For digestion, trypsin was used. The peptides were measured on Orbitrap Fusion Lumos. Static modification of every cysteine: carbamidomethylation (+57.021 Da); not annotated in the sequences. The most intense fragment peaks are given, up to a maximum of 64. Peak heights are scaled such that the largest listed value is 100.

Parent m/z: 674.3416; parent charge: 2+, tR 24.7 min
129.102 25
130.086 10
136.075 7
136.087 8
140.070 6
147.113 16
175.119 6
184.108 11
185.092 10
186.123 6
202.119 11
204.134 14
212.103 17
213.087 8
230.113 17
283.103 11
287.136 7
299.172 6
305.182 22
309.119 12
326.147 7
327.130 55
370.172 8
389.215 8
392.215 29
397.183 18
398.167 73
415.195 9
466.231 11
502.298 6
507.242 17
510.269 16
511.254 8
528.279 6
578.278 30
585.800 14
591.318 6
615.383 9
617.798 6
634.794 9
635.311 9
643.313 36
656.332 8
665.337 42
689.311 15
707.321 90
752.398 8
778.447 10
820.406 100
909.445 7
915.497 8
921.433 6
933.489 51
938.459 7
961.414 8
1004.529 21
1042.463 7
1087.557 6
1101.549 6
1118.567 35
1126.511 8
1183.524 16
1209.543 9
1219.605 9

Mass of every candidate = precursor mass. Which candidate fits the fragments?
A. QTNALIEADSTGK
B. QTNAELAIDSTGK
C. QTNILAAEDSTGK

QTNALIEADSTGK, option A. A count of matched b and y ions gives 15 for A, 11 for B and 10 for C.

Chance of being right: 99%
Assigned peaks: 129.102 y1-18 | 130.086 y1-17 | 147.113 y1 | 186.123 y2-18 | 202.119 a2 | 204.134 y2 | 212.103 b2-18 | 213.087 b2-17 | 230.113 b2 | 287.136 internal TNA | 299.172 internal NAL | 305.182 y3 | 326.147 b3-18 | 327.130 b3-17 | 392.215 y4 | 397.183 b4-18 | 398.167 b4-17 | 415.195 b4 | 507.242 y5 | 510.269 b5-18 | 511.254 b5-17 | 528.279 b5 | 578.278 y6 | 665.337 parent-18^2 | 689.311 y7-18 | 707.321 y7 | 752.398 b7-18 | 820.406 y8 | 933.489 y9 | 938.459 b9-18 | 1004.529 y10 | 1101.549 y11-17 | 1118.567 y11 | 1219.605 y12